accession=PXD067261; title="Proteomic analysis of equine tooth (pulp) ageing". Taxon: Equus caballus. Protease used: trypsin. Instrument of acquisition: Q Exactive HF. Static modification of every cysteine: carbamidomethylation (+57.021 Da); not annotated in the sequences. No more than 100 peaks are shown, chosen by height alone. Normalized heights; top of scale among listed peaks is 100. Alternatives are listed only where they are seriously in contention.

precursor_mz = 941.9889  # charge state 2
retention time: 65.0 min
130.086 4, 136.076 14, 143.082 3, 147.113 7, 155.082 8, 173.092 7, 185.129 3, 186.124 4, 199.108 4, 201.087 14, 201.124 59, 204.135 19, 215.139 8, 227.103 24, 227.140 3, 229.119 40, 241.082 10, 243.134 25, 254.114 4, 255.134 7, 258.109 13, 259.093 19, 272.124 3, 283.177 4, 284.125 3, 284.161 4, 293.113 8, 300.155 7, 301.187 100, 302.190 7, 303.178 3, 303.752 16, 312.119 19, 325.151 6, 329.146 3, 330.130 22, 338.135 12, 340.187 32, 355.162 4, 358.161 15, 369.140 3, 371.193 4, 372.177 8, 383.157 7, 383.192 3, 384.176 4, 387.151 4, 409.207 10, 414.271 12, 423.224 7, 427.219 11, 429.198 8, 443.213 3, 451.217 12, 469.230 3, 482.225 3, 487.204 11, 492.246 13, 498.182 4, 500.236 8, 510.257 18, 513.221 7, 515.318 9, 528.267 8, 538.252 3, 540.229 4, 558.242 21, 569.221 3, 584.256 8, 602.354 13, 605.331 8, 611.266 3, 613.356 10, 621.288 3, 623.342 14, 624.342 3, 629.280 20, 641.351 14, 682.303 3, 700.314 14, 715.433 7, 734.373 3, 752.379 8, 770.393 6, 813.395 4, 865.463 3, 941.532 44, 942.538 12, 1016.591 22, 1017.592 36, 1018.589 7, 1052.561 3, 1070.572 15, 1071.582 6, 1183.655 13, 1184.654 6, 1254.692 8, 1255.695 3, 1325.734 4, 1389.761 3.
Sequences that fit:
1) DLEEAAALEPELSTLPGK (99%)
Mods: none; Formula: C82H135N19O31; Calculated mass: 1881.9571 Da; Intensity explained: 51%; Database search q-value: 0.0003
Annotated peaks:
y1 147.113
y2 204.135
y3 301.187
y4 414.271
y5 515.318
y6 602.354
y7 715.433
y10 1070.572
y11 1183.655
y12 1254.692
y13 1325.734
b2 229.119
b3 358.161
b4 487.204
b5 558.242
b6 629.280
b7 700.314
b8 813.395
y1-NH3 130.086
y2-H2O 186.124
y3-H2O 283.177
y3-NH3 284.161
y10-H2O 1052.561
b5-H2O 540.229
b6-H2O 611.266
b7-H2O 682.303
a2 201.124
int. EAA-H2O 254.114
int. EAA 272.124
int. EEA-H2O 312.119
int. EEA 330.130
int. LEP 340.187
int. LEE 372.177
int. PELS 427.219
int. LEEA 443.213
int. LEPE 469.230
int. PELST 528.267
int. PELSTL 641.351
y3 iso1 302.190
y10 iso1 1071.582
y11 iso1 1184.654
y12 iso1 1255.695